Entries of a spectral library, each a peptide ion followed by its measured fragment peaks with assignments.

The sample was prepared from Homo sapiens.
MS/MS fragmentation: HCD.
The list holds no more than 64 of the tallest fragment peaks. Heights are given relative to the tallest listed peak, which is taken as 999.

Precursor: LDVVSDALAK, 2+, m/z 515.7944
110.07 / 22
120.08 / 44
129.10 / 60 "y1-H2O"
130.09 / 36 "y1-NH3"
136.08 / 74
147.11 / 75 "y1"
157.13 / 60 "internal AL-CO"
171.15 / 187 "internal VV-CO"
183.11 / 217
185.13 / 24 "internal AL"
187.11 / 59 "internal VS"
199.14 / 84 "internal VV"
200.14 / 25 "y2-H2O"
201.12 / 400 "a2"
203.07 / 20 "internal SD"
215.10 / 46 "internal DV"
218.15 / 176 "y2"
229.12 / 734 "b2"
274.10 / 152 "internal SDA"
282.18 / 64
283.14 / 27
300.16 / 30 "internal DAL"
300.19 / 52 "a3"
302.13 / 30 "internal VSD"
310.18 / 16 "b3-H2O"
314.17 / 34 "internal DVV"
328.19 / 308 "b3"
331.23 / 117 "y3"
345.14 / 33
359.19 / 38
369.18 / 20
371.19 / 22 "internal DALA"
373.17 / 85 "internal VSDA"
381.25 / 58
387.19 / 128 "internal SDAL"
399.26 / 23
402.27 / 211 "y4"
408.99 / 26
430.23 / 25
440.21 / 30
441.23 / 24
458.22 / 83
459.23 / 23
468.25 / 24
472.24 / 37
486.26 / 87
539.28 / 18
540.30 / 17
557.29 / 68
585.33 / 46
587.27 / 55
604.33 / 999 "y6"
649.36 / 15
685.39 / 25 "y7-H2O"
700.36 / 32 "b7"
703.40 / 873 "y7"
802.47 / 603 "y8"
917.50 / 410 "y9"
Match probability: 0.99

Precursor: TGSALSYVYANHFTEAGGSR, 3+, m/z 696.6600
101.07 / 81
110.07 / 102 "imm(H)"
120.08 / 444 "imm(F)"
122.08 / 82
129.10 / 263
131.08 / 189 "a2"
136.08 / 589 "imm(Y)"
137.12 / 109
147.11 / 192
155.13 / 258
159.08 / 262 "b2"
173.13 / 108
180.10 / 79
187.14 / 90
199.18 / 89
203.10 / 111 "internal TE-CO"
215.14 / 433
227.18 / 88
228.10 / 183 "b3-H2O"
230.08 / 222
230.11 / 83
231.10 / 107 "internal TE"
243.13 / 365
246.11 / 169 "b3"
249.16 / 413
268.21 / 92
277.15 / 215
299.13 / 343 "b4-H2O"
317.15 / 113 "b4"
406.20 / 86
655.30 / 392 "y12++"
664.33 / 96
677.32 / 208 "y7"
688.34 / 226
690.37 / 81
704.83 / 214 "y13++"
705.33 / 226 "y13++ M+1"
786.36 / 390 "y14++"
793.92 / 94
794.42 / 108
821.36 / 115 "b15++"
824.38 / 191 "y8"
828.44 / 166
829.88 / 999 "y15++"
849.41 / 93
866.47 / 82
870.46 / 242
871.45 / 115
886.42 / 385 "y16++"
921.93 / 99 "y17++"
922.45 / 200
923.00 / 286
929.48 / 230
962.47 / 88
965.45 / 237 "y18++"
984.54 / 195
985.55 / 329
1075.49 / 201 "y10"
1114.57 / 103
1131.51 / 81
1146.53 / 192 "y11"
1162.59 / 100
1163.58 / 201
1309.59 / 80 "y12"
Match probability: 0.90

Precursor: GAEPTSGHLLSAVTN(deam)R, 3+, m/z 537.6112
110.07 / 205 "imm(H)"
120.08 / 48
129.07 / 572 "b2"
129.10 / 54
136.08 / 97
149.05 / 54
158.09 / 63 "y1-NH3"
162.10 / 73
167.09 / 47 "internal GH-CO"
171.11 / 115 "internal AV"
175.12 / 597 "y1"
181.10 / 98 "internal PT-H2O"
190.10 / 46
195.09 / 77 "internal GH"
199.11 / 64 "internal PT"
209.09 / 87 "internal EP-H2O"
223.16 / 46 "internal HL-CO"
227.10 / 52 "internal EP"
240.61 / 47
251.15 / 91 "internal HL"
258.11 / 55 "b3"
264.11 / 54 "internal SGH-H2O"
272.17 / 55
281.05 / 122
282.12 / 112 "internal SGH"
283.05 / 47
290.15 / 58 "y2"
297.15 / 67
299.06 / 274
301.06 / 134
308.17 / 67 "internal GHL"
374.17 / 59 "y3-NH3"
383.17 / 55 "internal TSGH"
391.19 / 343 "y3"
393.16 / 58
395.20 / 78 "internal SGHL"
416.04 / 55
417.03 / 75
452.23 / 77
480.22 / 295 "internal PTSGH"
490.26 / 279 "y4"
496.25 / 54
506.24 / 49
561.30 / 254 "y5"
565.31 / 64
575.30 / 52
578.31 / 59 "y11++"
591.25 / 101
593.31 / 218 "internal PTSGHL"
615.42 / 46
620.33 / 48
628.84 / 96 "y12++"
630.32 / 51 "y6-H2O"
633.83 / 78
648.33 / 999 "y6"
668.36 / 53 "y13-H2O++"
677.36 / 237 "y13++"
704.34 / 116
706.39 / 61
733.38 / 50
761.42 / 667 "y7"
874.50 / 271 "y8"
1068.58 / 49 "y10"
1155.61 / 58 "y11"
Match probability: 0.99

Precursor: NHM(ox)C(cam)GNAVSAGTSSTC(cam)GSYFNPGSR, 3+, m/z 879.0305
132.08 / 150
133.04 / 81 "imm(C(cam))"
136.08 / 87 "imm(Y)"
159.08 / 69 "internal SA"
171.08 / 66
175.12 / 189 "y1"
187.11 / 66 "internal VS"
252.11 / 124 "b2"
275.08 / 154
299.14 / 75
311.11 / 91
316.69 / 155
346.12 / 73
365.63 / 81 "b6++"
399.20 / 108 "y4-NH3"
401.14 / 214 "b7++"
416.23 / 999 "y4"
450.68 / 87 "b8++"
485.19 / 138 "b9-H2O++"
494.20 / 99 "b9++"
499.23 / 75
513.25 / 66 "y5-NH3"
520.33 / 81
530.27 / 464 "y5"
558.23 / 75 "b11++"
591.36 / 68
632.36 / 175
643.26 / 88 "b13-H2O++"
677.34 / 523 "y6"
684.34 / 138
689.81 / 68
714.36 / 235
730.24 / 139 "b6"
737.28 / 78 "b7-CH4SO"
801.28 / 524 "b7"
836.35 / 129 "b8-CH4SO"
840.40 / 379 "y7"
861.53 / 97
872.35 / 82 "a8"
883.33 / 108 "b8-NH3"
900.35 / 683 "b8"
927.43 / 325 "y8"
969.37 / 116 "b9-H2O"
984.45 / 925 "y9"
987.38 / 152 "b9"
1030.93 / 139
1031.43 / 239
1040.41 / 74 "b10-H2O"
1041.40 / 106
1058.41 / 176 "b10"
1080.47 / 84
1080.97 / 173
1115.44 / 101 "b11"
1135.99 / 79
1144.49 / 739 "y10"
1180.01 / 115
1180.51 / 271
1245.53 / 369 "y11"
1257.64 / 271
1296.55 / 99
1332.56 / 315 "y12"
1419.60 / 253 "y13"
1577.67 / 108 "y15"
1735.73 / 68 "y17"
Match probability: 0.99